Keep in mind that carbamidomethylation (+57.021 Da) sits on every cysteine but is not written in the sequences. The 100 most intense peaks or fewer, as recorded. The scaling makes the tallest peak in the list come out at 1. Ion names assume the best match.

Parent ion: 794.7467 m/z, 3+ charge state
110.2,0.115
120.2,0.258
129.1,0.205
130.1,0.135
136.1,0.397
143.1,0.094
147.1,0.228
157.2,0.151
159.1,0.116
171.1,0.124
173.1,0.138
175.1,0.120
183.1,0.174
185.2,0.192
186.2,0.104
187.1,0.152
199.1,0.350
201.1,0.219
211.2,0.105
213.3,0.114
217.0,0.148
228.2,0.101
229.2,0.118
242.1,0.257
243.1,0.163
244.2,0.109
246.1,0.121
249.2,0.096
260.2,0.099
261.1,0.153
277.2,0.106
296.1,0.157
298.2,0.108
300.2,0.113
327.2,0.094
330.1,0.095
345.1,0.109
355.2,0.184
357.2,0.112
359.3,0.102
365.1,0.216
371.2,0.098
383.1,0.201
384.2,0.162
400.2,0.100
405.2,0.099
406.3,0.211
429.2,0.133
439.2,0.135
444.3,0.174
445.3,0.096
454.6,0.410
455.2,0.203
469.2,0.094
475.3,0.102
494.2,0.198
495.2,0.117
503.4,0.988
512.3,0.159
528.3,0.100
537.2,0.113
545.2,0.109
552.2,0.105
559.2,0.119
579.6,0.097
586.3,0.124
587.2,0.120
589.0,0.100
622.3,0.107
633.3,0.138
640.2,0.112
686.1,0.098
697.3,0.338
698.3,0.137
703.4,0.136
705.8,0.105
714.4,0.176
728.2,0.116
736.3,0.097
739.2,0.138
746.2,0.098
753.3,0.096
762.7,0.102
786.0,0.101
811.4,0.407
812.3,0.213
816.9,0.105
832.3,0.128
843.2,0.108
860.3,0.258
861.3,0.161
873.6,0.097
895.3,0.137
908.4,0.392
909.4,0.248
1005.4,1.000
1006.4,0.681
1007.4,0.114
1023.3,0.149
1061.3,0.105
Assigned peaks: Y immonium 136.1, y1 147.1, b2 183.1, y2-18 242.1, y2 260.2, b3 296.1, y3-18 or a4 355.2, b4-18 365.1, b4 383.1, y8^2+ 454.6, y9^2+ 503.4, b6 640.2, b7 697.3, b7 13C 698.3, y6 714.4, y7 811.4, y7 13C 812.3, b8 860.3, b8 13C 861.3, y8 908.4, y8 13C 909.4, y9 or b18^2+ 1005.4, b9 1023.3
Peptide: Q[Ammonia-loss]ALSEQGYYLQLPPPPEDLLK [70%]
Measured neutral mass: 2381.218 Da

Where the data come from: The sample was obtained from Salmonella phage SPN3US. Proteolysis was carried out with trypsin. MS/MS acquired on Orbitrap Fusion Lumos. Fragments were measured at unit resolution, so match them within 0.5 m/z.